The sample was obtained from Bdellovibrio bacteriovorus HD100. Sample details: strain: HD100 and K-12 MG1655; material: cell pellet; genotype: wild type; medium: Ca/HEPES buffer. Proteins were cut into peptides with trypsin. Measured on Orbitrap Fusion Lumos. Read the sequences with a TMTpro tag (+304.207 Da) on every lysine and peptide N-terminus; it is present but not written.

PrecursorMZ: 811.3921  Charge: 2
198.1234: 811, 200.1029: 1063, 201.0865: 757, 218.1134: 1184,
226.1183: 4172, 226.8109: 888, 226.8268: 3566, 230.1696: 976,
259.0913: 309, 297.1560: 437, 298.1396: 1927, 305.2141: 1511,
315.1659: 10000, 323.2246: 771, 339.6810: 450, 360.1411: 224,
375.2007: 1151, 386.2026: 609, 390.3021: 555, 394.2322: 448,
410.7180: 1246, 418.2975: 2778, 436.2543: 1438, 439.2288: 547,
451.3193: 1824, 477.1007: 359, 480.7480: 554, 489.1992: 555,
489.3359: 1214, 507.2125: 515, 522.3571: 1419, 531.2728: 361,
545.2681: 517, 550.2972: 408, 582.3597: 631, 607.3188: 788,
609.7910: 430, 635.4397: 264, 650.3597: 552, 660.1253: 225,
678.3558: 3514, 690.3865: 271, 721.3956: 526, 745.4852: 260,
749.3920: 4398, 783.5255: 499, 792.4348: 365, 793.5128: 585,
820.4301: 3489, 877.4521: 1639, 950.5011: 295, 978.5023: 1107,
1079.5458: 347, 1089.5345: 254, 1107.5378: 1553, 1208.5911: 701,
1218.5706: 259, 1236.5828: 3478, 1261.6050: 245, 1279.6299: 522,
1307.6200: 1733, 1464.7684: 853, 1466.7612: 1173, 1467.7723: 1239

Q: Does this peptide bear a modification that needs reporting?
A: No.

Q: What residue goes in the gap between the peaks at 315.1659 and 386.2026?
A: The distance between the peaks is 71.0367, which fits the residue mass of alanine (A), 71.0371.

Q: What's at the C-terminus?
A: A, alanine.

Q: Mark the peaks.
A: y2 +QA at 218.11, y3 +P at 315.17, y4 +A at 386.20, b1 +M at 436.25, b3 +GG at 550.30, b4 +G at 607.32, b5 +A at 678.36, b6 +A at 749.39, b7 +A at 820.43, b8 +G at 877.45, b9 +T at 978.50, b10 +E at 1107.54, b11 +E at 1236.58, b12 +A at 1307.62, y2-H2O at 200.10, y2-NH3 at 201.09, y3-H2O at 297.16, y3-NH3 at 298.14, b10-H2O at 1089.53, b11-H2O at 1218.57, a5 at 650.36, a6 at 721.40, a7 at 792.43, a9 at 950.50, a10 at 1079.55, a11 at 1208.59, a12 at 1279.63, internal-PQ-CO at 198.12, internal-PQ at 226.12, internal-EE at 259.09, internal-TEE at 360.14, intact tag at 305.21

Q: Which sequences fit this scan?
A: MGGGAAAGTEEAPQA, 0.99